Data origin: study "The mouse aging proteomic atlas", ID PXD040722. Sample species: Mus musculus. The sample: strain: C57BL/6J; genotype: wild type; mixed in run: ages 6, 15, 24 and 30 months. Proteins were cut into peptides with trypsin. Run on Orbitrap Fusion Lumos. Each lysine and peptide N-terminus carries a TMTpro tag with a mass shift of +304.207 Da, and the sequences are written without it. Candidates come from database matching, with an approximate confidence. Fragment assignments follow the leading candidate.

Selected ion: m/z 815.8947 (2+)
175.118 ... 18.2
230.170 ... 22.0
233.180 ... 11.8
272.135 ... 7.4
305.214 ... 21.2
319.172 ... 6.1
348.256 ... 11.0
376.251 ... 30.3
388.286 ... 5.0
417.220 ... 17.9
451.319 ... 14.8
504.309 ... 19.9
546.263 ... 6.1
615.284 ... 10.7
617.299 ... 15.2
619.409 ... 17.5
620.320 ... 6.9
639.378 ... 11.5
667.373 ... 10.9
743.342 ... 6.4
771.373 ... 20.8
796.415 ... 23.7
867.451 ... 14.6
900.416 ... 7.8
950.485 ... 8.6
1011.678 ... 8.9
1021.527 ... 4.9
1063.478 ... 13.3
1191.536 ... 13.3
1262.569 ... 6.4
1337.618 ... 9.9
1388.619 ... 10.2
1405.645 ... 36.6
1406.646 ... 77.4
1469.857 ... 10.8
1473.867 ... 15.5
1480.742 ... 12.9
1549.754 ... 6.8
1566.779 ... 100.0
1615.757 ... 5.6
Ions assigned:
y1: 175.118
y3: 417.220
y4: 546.263
y5: 617.299
b1: 376.251
b2: 504.309
b3: 667.373
b4: 796.415
b5: 867.451
y2-NH3: 272.135
y7-CH4SO: 771.373
y8-CH4SO: 900.416
y9-CH4SO: 1063.478
y10-CH4SO: 1191.536
b6-CH4SO: 950.485
b7-CH4SO: 1021.527
a1: 348.256
a3: 639.378
tag ion: 305.214
Possible sequences:
  AQYEAM[Oxidation]AEQNR (0.99)
PTMs: oxidation on M6
Monoisotopic mass: 1629.7742 Da
Precursor error: +0.4 ppm
Bond coverage: 9 of 10
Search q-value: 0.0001